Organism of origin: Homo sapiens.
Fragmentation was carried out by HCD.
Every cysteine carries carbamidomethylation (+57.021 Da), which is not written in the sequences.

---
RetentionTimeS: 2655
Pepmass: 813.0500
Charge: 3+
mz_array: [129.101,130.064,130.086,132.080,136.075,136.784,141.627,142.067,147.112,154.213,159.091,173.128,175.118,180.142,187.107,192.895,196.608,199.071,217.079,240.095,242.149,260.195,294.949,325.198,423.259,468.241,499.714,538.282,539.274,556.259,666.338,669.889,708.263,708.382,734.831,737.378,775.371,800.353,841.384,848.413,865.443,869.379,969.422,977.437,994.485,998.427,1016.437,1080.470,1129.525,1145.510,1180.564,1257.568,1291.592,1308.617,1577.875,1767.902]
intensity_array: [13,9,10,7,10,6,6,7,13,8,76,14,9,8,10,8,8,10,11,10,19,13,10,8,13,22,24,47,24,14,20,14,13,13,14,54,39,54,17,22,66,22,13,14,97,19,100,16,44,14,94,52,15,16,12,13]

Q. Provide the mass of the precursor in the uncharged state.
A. A neutral mass of 2436.128 Da follows from (m/z − 1.00728) × 3.

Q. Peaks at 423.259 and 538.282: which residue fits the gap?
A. Difference 115.023, in line with aspartate (D) (residue mass 115.027).

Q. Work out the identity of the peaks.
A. 147.112 (y1 +K), 260.195 (y2 +L), 423.259 (y3 +Y), 538.282 (y4 +D), 666.338 (y5 +Q), 737.378 (y6 +A), 865.443 (y7 +Q), 994.485 (y8 +E), 1180.564 (y9 +W), 1308.617 (y10 +Q), 468.241 (b4), 539.274 (b5 +A), 800.353 (b8 +GGM(+15.99)), 1016.437 (b10 +SE), 1129.525 (b11 +L), 1257.568 (b12 +Q), 129.101 (y1-H2O), 130.086 (y1-NH3), 848.413 (y7-NH3), 977.437 (y8-NH3), 1291.592 (y10-NH3), 869.379 (b9-H2O), 998.427 (b10-H2O), 199.071 (internal SE-H2O), 217.079 (internal SE), 242.149 (internal LQ), 136.075 (immonium Y), 159.091 (immonium W)

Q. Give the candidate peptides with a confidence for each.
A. LPQEAGGM(+15.99)SELQWEQAQDYLK 98%

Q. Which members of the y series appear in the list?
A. y1, y2, y3, y4, y5, y6, y7, y8, y9 and y10.